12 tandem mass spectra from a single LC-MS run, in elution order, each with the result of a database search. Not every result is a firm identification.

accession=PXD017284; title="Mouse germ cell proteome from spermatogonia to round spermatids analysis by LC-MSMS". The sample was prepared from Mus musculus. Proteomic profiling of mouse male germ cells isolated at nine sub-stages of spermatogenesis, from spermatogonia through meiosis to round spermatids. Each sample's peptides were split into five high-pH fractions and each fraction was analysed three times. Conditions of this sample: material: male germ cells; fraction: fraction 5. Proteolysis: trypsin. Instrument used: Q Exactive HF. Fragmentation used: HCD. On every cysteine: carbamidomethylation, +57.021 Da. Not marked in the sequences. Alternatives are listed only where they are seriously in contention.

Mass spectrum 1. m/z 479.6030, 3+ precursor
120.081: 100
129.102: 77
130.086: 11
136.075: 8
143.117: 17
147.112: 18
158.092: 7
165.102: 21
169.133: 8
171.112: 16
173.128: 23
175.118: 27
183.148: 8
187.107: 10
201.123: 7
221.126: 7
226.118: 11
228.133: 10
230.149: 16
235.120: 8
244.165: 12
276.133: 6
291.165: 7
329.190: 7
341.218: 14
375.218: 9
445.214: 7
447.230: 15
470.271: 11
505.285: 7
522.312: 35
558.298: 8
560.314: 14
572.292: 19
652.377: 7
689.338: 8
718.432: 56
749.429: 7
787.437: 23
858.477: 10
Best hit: FQDVTKPVPHLR
Probability correct: 0.70
Ion assignments: 120.081 -> immonium F | 158.092 -> y1-NH3 | 175.118 -> y1 | 276.133 -> b2 | 505.285 -> y4-NH3 | 522.312 -> y4 | 718.432 -> y6

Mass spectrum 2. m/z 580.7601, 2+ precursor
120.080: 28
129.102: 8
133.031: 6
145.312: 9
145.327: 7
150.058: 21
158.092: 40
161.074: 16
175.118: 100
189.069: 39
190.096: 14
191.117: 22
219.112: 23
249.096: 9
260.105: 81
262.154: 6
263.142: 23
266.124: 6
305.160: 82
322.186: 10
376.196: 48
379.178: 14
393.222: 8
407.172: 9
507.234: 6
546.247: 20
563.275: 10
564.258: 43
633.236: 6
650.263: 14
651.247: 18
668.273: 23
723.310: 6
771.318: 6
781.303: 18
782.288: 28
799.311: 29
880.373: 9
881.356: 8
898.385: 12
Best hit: QHSNSNMVIM
Probability correct: 0.99
Monoisotopic mass: 1159.5114 Da
Ion assignments: 150.058 -> y1 | 249.096 -> b2-NH3 | 263.142 -> y2 | 266.124 -> b2 | 650.263 -> b6-H2O | 651.247 -> b6-NH3 | 668.273 -> b6 | 771.318 -> a7 | 781.303 -> b7-H2O | 782.288 -> b7-NH3 | 799.311 -> b7 | 880.373 -> b8-H2O | 881.356 -> b8-NH3 | 898.385 -> b8

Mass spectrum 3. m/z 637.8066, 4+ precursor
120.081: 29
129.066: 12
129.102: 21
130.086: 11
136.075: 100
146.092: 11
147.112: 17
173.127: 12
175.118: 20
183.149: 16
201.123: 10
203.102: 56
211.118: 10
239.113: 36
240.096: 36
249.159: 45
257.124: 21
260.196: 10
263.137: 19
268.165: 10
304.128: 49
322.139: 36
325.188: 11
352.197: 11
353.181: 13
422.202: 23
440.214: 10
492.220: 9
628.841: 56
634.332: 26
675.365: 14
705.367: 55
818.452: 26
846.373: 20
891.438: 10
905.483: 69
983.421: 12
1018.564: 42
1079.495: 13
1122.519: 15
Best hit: YIQRPDYADHPLGMSESEQALK
Probability correct: 0.90
Monoisotopic mass: 2547.2064 Da
Ion assignments: 129.102 -> y1-H2O | 130.086 -> y1-NH3 | 136.075 -> immonium Y | 147.112 -> y1 | 249.159 -> a2 | 260.196 -> y2 | 268.165 -> internal PLG | 675.365 -> y6 | 891.438 -> y8 | 1079.495 -> y10 | 1122.519 -> b9

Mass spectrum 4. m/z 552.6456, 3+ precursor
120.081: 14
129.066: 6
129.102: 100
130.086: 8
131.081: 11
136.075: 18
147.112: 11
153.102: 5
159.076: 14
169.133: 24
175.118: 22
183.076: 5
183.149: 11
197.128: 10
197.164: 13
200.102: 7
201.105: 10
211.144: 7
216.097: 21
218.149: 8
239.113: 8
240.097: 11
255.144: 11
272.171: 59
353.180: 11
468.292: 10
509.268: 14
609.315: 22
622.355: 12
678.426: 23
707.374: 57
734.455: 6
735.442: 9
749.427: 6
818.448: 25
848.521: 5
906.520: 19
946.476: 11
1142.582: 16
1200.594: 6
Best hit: KIPVPLRDFTSEPR selected as M+1
Probability correct: 0.90
Monoisotopic mass: 1653.9202 Da
Ion assignments: 120.081 -> immonium F | 175.118 -> y1 | 211.144 -> b4-NH3++ | 255.144 -> y2-NH3 | 272.171 -> y2 | 609.315 -> y10++ | 707.374 -> y12++ | 1200.594 -> y10-NH3

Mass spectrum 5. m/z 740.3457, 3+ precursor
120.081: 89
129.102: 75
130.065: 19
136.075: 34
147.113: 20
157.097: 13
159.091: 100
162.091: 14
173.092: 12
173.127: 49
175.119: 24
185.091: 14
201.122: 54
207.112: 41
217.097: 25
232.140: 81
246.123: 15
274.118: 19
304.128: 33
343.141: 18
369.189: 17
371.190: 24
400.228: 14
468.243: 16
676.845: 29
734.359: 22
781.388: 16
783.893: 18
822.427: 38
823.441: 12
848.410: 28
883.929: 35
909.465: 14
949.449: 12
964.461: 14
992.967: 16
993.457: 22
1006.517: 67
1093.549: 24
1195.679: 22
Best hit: FSSMAEVDAAMAARPHSIDGR
Probability correct: 0.99
Monoisotopic mass: 2218.0259 Da
Ion assignments: 120.081 -> immonium F | 175.119 -> y1 | 207.112 -> a2 | 217.097 -> b2-H2O | 232.140 -> y2 | 304.128 -> b3-H2O | 676.845 -> y13++ | 734.359 -> y14++ | 781.388 -> y7 | 783.893 -> y15++ | 848.410 -> y16++ | 883.929 -> y17++ | 949.449 -> y18++ | 992.967 -> y19++

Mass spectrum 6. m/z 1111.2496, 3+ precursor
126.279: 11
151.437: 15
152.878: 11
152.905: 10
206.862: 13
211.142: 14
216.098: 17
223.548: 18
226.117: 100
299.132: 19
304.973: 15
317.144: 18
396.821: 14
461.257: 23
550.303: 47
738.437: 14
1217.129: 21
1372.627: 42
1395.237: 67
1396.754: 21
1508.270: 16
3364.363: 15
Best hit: QSTPQPLFSTSSSEIPLPESLHTKPNVRPR selected as M+1
Probability correct: 0.60
Ion assignments: 216.098 -> b2 | 299.132 -> b3-H2O | 317.144 -> b3 | 738.437 -> y6 | 1395.237 -> y25++

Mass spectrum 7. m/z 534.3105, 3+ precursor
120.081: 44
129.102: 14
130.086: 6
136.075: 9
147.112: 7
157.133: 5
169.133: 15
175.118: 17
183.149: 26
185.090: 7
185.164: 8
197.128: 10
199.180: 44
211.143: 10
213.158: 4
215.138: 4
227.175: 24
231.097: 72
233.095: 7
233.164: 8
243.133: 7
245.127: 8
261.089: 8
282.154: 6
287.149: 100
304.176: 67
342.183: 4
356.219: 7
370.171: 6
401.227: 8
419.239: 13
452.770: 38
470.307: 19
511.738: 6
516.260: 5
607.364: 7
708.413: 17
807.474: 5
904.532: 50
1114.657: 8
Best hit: LLEMPLPVTHPVVR
Probability correct: 0.99
Monoisotopic mass: 1599.9171 Da
Ion assignments: 175.118 -> y1 | 199.180 -> a2 | 227.175 -> b2 | 342.183 -> internal MPL | 356.219 -> b3 | 452.770 -> y8++ | 470.307 -> y4 | 607.364 -> y5 | 708.413 -> y6 | 807.474 -> y7 | 904.532 -> y8

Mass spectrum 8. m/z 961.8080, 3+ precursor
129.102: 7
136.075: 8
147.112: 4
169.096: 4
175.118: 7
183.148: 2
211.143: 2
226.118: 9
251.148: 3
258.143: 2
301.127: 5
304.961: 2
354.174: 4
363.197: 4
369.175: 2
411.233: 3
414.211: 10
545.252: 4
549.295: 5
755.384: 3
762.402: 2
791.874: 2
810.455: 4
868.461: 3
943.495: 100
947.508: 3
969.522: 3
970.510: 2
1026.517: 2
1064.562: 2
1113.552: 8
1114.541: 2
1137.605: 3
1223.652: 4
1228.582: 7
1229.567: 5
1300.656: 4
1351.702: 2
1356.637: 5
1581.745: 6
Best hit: YHLMPIITPAYPQQNSTYNVSTSTR selected as M+1
Probability correct: 0.90
Monoisotopic mass: 2881.4069 Da
Ion assignments: 136.075 -> immonium Y | 175.118 -> y1 | 301.127 -> b2 | 354.174 -> internal PQQ | 363.197 -> y3 | 414.211 -> b3 | 545.252 -> b4 | 755.384 -> b6 | 791.874 -> y14++ | 868.461 -> b7 | 969.522 -> b8 | 1137.605 -> b10 | 1229.567 -> y11 | 1300.656 -> b11

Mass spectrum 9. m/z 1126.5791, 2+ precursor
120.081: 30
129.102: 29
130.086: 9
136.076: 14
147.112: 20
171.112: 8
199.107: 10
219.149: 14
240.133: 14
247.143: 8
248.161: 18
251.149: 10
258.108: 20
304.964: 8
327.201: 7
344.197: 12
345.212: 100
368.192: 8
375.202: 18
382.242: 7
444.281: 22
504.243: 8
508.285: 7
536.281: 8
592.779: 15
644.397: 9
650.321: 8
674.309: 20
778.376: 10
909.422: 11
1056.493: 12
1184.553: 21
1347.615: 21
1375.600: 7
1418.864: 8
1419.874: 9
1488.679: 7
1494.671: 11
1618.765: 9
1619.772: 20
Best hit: IAVDHNQMFQYFITVVPTK selected as M+1
Probability correct: 0.99
Monoisotopic mass: 2250.1507 Da
Ion assignments: 120.081 -> immonium F | 129.102 -> y1-H2O | 130.086 -> y1-NH3 | 136.076 -> immonium Y | 147.112 -> y1 | 171.112 -> internal AV | 199.107 -> internal PT | 248.161 -> y2 | 327.201 -> y3-H2O | 345.212 -> y3 | 444.281 -> y4 | 508.285 -> a5 | 536.281 -> b5 | 592.779 -> b10++ | 644.397 -> y6 | 650.321 -> b6 | 674.309 -> b11++ | 778.376 -> b7 | 909.422 -> b8 | 1056.493 -> b9 | 1184.553 -> b10 | 1347.615 -> b11 | 1494.671 -> b12

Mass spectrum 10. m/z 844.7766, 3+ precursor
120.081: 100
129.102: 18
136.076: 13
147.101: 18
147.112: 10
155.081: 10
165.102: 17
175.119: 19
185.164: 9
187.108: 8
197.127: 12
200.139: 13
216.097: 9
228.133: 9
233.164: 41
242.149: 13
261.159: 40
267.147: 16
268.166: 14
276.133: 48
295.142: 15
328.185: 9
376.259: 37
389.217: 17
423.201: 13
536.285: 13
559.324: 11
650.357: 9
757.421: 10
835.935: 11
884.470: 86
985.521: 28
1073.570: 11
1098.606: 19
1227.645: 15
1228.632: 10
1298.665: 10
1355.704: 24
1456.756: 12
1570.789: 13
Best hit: LFFQLVDVNTGAELTPHQTFVR
Probability correct: 0.98
Monoisotopic mass: 2531.3173 Da
Ion assignments: 120.081 -> immonium F | 175.119 -> y1 | 216.097 -> internal NT | 233.164 -> a2 | 242.149 -> internal QL | 261.159 -> b2 | 267.147 -> internal FF-CO | 276.133 -> internal FQ | 295.142 -> internal FF | 328.185 -> internal LVD | 389.217 -> internal FQL | 423.201 -> internal FFQ | 536.285 -> b4 | 650.357 -> y5 | 884.470 -> y7 | 985.521 -> y8 | 1098.606 -> y9 | 1227.645 -> y10 | 1355.704 -> y12 | 1456.756 -> y13 | 1570.789 -> y14

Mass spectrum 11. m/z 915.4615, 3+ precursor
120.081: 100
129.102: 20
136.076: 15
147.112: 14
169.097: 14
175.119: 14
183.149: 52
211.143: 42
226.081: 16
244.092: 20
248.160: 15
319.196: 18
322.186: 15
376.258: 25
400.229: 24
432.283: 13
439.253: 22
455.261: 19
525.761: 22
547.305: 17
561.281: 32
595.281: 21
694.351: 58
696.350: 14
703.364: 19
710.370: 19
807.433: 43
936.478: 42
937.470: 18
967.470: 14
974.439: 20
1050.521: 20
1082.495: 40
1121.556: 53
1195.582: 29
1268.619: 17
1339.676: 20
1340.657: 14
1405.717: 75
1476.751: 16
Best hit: LAHASDVLENAFAPLLDEQYDLATK
Probability correct: 0.99
Monoisotopic mass: 2743.3705 Da
Ion assignments: 120.081 -> immonium F | 129.102 -> y1-H2O | 136.076 -> immonium Y | 147.112 -> y1 | 169.097 -> internal AP | 183.149 -> internal PL-CO | 211.143 -> internal PL | 226.081 -> internal EN-H2O | 244.092 -> internal EN | 248.160 -> y2 | 319.196 -> y3 | 322.186 -> b3 | 432.283 -> y4 | 439.253 -> internal PLLD | 525.761 -> b10++ | 547.305 -> y5 | 561.281 -> b11++ | 595.281 -> b6 | 694.351 -> b7 | 696.350 -> internal PLLDEQ | 703.364 -> y12++ | 710.370 -> y6 | 807.433 -> b8 | 936.478 -> b9 | 967.470 -> y8 | 1050.521 -> b10 | 1082.495 -> y9 | 1121.556 -> b11 | 1195.582 -> y10 | 1268.619 -> b12 | 1405.717 -> y12 | 1476.751 -> y13

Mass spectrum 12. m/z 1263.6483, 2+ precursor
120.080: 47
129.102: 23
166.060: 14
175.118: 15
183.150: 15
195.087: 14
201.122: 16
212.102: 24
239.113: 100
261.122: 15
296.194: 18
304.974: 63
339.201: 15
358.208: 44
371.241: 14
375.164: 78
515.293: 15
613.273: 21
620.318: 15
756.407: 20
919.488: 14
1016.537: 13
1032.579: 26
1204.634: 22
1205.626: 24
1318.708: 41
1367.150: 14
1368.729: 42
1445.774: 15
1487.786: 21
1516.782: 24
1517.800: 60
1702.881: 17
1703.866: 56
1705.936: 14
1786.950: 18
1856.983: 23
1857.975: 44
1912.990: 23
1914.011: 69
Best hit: THPYNPLWAQLGDLYGAIGSPVR selected as M+1
Probability correct: 0.99
Monoisotopic mass: 2524.2863 Da
Ion assignments: 175.118 -> y1 | 239.113 -> b2 | 371.241 -> y3 | 375.164 -> internal PYN | 515.293 -> y5 | 613.273 -> b5 | 919.488 -> y9 | 1032.579 -> y10 | 1204.634 -> y12 | 1445.774 -> y14 | 1516.782 -> y15 | 1702.881 -> y16